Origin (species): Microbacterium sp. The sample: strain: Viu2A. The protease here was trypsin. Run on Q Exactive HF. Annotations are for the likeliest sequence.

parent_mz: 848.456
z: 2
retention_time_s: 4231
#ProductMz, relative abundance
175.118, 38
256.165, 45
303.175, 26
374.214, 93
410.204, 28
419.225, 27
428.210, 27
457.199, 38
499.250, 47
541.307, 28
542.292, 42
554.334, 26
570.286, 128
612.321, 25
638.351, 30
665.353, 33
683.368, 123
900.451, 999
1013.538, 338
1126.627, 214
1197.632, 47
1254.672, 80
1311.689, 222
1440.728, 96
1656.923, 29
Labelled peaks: 900.451 is y8, 1013.538 is y9, 1311.689 is y13, 1126.627 is y10, 570.286 is b7, 683.368 is b8, 1440.728 is y14, 374.214 is y3, 1254.672 is y12, 499.250 is b6, 256.165 is b3, 542.292 is a7, 175.118 is y1, 665.353 is b8-H2O, 303.175 is y2
Sequences that fit:
  AAIEGGALLPVQSDAQR	99%
Molecular formula: C72H122N22O25 | Monoisotopic mass: 1694.8951 Da | Share of listed intensity explained: 89% | Backbone bonds with an ion: 10 of 16 | Neutral mass: 1694.897 Da | Residues the ladder does not order: A1-I3, P10-D14